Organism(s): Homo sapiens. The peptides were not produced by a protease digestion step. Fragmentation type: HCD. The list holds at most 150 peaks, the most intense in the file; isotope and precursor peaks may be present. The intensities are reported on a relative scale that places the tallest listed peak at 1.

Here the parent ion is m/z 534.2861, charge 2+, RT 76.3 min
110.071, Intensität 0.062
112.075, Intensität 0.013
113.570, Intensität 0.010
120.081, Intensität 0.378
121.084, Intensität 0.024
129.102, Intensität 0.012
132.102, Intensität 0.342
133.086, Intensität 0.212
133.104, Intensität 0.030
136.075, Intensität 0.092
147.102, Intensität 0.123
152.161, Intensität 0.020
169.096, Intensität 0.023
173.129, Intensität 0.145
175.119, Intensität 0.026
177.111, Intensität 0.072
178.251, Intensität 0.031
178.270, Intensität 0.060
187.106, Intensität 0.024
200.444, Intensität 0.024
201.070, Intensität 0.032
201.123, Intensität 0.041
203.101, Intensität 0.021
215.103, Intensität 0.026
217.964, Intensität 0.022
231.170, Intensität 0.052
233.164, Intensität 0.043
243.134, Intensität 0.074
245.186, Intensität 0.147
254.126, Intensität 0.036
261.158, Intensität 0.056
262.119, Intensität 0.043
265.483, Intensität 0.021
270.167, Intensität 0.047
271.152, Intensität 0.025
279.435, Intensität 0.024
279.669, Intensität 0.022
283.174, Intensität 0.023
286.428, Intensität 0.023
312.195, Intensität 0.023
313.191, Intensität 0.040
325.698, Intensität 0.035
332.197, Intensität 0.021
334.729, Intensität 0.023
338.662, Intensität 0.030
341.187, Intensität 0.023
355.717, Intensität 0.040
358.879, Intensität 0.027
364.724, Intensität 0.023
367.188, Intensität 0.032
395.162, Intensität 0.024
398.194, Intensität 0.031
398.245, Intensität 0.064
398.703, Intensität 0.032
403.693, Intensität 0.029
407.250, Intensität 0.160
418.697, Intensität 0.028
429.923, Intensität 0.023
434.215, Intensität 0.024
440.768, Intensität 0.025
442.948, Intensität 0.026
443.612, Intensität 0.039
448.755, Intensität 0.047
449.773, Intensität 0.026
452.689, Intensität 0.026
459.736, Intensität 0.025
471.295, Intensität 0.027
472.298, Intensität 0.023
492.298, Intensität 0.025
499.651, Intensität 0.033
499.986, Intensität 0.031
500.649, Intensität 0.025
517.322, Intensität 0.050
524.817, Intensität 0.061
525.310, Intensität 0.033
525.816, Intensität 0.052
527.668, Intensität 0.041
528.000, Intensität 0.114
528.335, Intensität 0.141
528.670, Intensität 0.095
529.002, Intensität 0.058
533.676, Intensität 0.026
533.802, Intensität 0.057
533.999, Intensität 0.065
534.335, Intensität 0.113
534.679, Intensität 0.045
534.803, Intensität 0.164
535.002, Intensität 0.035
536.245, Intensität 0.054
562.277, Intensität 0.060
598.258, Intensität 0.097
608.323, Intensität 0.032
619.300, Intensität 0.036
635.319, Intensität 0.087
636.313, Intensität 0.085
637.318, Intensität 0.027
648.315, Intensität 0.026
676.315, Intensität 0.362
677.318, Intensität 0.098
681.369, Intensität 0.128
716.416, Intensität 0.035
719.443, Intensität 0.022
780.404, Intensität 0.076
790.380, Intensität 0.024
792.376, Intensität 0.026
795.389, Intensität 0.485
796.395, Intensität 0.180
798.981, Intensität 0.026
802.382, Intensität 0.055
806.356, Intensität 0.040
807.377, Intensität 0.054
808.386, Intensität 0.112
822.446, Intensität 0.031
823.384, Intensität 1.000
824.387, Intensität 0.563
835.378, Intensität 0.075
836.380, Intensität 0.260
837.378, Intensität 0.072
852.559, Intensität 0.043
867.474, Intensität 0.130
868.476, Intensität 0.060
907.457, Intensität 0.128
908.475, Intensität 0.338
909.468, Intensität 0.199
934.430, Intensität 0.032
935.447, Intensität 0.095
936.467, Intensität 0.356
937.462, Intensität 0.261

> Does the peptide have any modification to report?
No, none to report.

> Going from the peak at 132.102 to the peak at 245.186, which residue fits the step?
Spacing 113.084 -> leucine or isoleucine (L/I), residue mass 113.084.

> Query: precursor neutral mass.
The m/z less the proton mass (1.00728), all multiplied by 2, is 1066.558 Da.

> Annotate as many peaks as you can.
mz,ion
132.102,y(1)
245.186,y(2)
271.152,b(2)
434.215,b(3)
562.277,b(4)
619.300,b(5)
676.315,b(6)
338.662,b(6)^2
823.384,b(7)
936.467,b(8)
254.126,b(2)-17
806.356,b(7)-17
459.736,b(8)-18^2
795.389,a(7)
908.475,a(8)
262.119,int(GGF)
120.081,imm. F
136.075,imm. Y
121.084,imm. F M+1
133.104,y(1) M+1
677.318,b(6) M+1
796.395,a(7) M+1
824.387,b(7) M+1
937.462,b(8) M+1

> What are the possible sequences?
NRYQGGFLI
Estimated probability: 99%

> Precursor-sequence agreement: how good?
Against the calculated m/z of 534.2853, the error is +1.6 ppm.

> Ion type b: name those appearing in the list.
b2, b3, b4, b5, b6, b7 and b8.